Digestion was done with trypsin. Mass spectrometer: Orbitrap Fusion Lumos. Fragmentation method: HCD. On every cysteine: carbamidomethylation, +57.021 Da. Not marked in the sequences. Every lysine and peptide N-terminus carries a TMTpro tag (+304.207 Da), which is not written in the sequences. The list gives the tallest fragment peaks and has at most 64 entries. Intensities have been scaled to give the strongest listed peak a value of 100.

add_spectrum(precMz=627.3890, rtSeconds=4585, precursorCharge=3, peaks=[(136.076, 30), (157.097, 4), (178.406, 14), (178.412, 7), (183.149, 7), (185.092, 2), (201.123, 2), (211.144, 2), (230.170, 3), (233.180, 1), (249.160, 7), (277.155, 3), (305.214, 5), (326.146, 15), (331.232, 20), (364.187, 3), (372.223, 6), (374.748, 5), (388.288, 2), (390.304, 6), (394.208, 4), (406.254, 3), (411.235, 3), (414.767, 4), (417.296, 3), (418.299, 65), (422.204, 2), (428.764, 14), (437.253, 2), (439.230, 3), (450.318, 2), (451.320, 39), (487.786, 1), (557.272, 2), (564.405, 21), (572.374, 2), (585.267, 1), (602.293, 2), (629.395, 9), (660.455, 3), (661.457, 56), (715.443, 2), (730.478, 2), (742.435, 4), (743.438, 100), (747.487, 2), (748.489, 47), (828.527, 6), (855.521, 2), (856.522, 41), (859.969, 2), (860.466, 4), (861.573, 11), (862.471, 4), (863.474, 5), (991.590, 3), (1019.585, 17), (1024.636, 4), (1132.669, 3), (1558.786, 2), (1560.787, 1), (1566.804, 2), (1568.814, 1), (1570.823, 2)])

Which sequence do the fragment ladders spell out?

The precursor appears at m/z 627.3890 with charge 3+; its neutral mass is 1879.145 Da.

y ions, from the C-terminus, starting at water plus a proton (19.018):
y1 451.320: +432.302 = K(+304.21)
y2 564.405: +113.085 = L/I
y3 661.457: +97.052 = P
y4 748.489: +87.032 = S
y5 861.573: +113.084 = L/I
y6 1024.636: +163.063 = Y
MH+ - last y ion: 855.52 = a gap (residues unknown)

b fragments, read from the N-terminus, starting with one proton (1.007):
b1 418.299: +417.292 = L/I with the terminal +304.21
b3 572.374: +154.075 = a gap (could be G + P, in either order)
b4 629.395: +57.021 = G
b5 743.438: +114.043 = N
b6 856.522: +113.084 = L/I
b7 1019.585: +163.063 = Y
b8 1132.669: +113.084 = L/I

These steps get as far as L{154.075}GNLYLSPLK, leaving the gaps open. L is written for L/I.

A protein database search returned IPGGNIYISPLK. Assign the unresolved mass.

- PG: calculated 154.074, observed 154.075
Calculated mass 1879.143 Da; observed 1879.145 Da.

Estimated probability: 99%
Peak identities: {"136.076": "Imm-Y", "157.097": "int. SP-CO", "183.149": "int. PL-CO", "185.092": "int. SP", "201.123": "int. IS", "211.144": "int. PL", "249.160": "int. IY-CO", "277.155": "int. IY", "305.214": "cleaved tag", "326.146": "int. PGGN", "331.232": "y3²⁺", "364.187": "int. YIS", "374.748": "y4²⁺", "390.304": "a1", "418.299": "b1", "439.230": "int. PGGNI", "451.320": "y1", "564.405": "y2", "572.374": "b3", "602.293": "int. PGGNIY", "629.395": "b4", "661.457": "y3", "715.443": "a5", "730.478": "y4-H2O", "743.438": "b5", "748.489": "y4", "828.527": "a6", "856.522": "b6", "861.573": "y5", "991.590": "a7", "1019.585": "b7", "1024.636": "y6", "1132.669": "b8"}